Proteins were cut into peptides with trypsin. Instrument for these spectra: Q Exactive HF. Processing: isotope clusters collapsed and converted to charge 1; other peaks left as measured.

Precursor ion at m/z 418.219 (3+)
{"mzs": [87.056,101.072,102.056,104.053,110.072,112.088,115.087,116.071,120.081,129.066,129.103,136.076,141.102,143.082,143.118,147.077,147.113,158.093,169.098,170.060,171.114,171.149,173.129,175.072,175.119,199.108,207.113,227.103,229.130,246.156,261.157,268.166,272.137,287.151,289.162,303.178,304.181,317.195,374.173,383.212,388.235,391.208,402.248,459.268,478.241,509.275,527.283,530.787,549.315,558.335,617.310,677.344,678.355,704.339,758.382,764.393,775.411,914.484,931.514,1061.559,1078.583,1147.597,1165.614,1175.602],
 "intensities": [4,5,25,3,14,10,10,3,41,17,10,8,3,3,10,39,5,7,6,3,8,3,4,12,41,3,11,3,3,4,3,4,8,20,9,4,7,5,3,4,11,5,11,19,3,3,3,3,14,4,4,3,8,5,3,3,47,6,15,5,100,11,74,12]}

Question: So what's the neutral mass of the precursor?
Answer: 1251.635 Da, i.e. (m/z − 1.00728) × 3.

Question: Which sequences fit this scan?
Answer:
- SSFRPEFLNR: 99%

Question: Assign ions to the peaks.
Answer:
- 87.056: imm. N
- 102.056: imm. E
- 112.088: imm. R-NH3
- 120.081: imm. F
- 147.077: a2
- 158.093: y1-NH3
- 175.072: b2
- 175.119: y1
- 199.108: int. PE-CO
- 227.103: int. PE
- 272.137: y2-NH3
- 289.162: y2
- 374.173: int. PEF
- 391.208: int. SFR
- 402.248: y3
- 478.241: b4
- 530.787: y8-H2O^2
- 549.315: y4
- 678.355: y5
- 704.339: b6
- 758.382: y6-NH3
- 775.411: y6
- 914.484: y7-NH3
- 931.514: y7
- 1061.559: y8-NH3
- 1078.583: y8
- 1147.597: y9-H2O
- 1165.614: y9

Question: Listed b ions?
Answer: b2, b4 and b6.

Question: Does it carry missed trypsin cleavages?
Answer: No missed sites.